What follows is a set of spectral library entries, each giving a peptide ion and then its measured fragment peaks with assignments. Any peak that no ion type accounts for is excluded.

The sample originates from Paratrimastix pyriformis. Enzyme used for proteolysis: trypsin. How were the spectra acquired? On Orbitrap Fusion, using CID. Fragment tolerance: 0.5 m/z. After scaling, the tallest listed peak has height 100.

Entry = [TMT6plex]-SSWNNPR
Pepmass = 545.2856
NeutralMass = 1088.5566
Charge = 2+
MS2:
272.22; 18.6 [y2]
317.29; 8.9 [b1]
376.33; 6.9 [a2]
500.24; 13.0 [y4]
536.49; 100.0 [parent-H2O^2]
686.36; 11.1 [y5]
704.30; 31.4 [b4]
773.32; 25.0 [y6]
790.36; 8.2 [a5]
801.32; 12.2 [b5-NH3]
818.49; 94.1 [b5]
915.55; 10.3 [b6]
Probability correct: 0.99

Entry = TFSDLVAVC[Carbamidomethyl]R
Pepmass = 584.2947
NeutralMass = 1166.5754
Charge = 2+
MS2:
221.23; 32.1 [a2]
249.23; 22.6 [b2]
335.23; 36.4 [y2]
434.30; 41.0 [y3]
451.21; 9.9 [b4]
505.27; 96.5 [y4]
506.17; 6.9 [y4 iso1]
536.31; 6.0 [a5]
546.24; 22.4 [b5-H2O]
564.23; 25.5 [b5]
575.31; 82.9 [parent-H2O^2]
604.35; 65.2 [y5]
645.32; 26.9 [b6-H2O]
663.31; 45.8 [b6]
716.29; 12.0 [b7-H2O]
717.36; 13.2 [y6]
734.41; 22.1 [b7]
815.48; 8.8 [b8-H2O]
832.39; 13.2 [y7]
833.45; 20.5 [b8]
919.52; 100.0 [y8]
993.45; 5.8 [b9]
Probability correct: 0.99

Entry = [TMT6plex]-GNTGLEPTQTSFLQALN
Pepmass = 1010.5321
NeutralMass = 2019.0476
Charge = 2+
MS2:
445.26; 10.8 [y4]
672.31; 29.7 [b5]
705.68; 12.2 [y6]
801.41; 100.0 [b6]
802.37; 18.2 [b6 iso1]
1001.71; 17.3 [parent-H2O^2]
1127.57; 16.3 [b9]
1219.75; 66.9 [y11]
1220.78; 18.0 [y11 iso1]
1228.75; 16.2 [b10]
1315.75; 12.3 [b11]
1348.84; 12.8 [y12]
1462.88; 16.9 [b12]
1575.89; 21.5 [b13]
1704.04; 14.9 [b14]
Probability correct: 0.99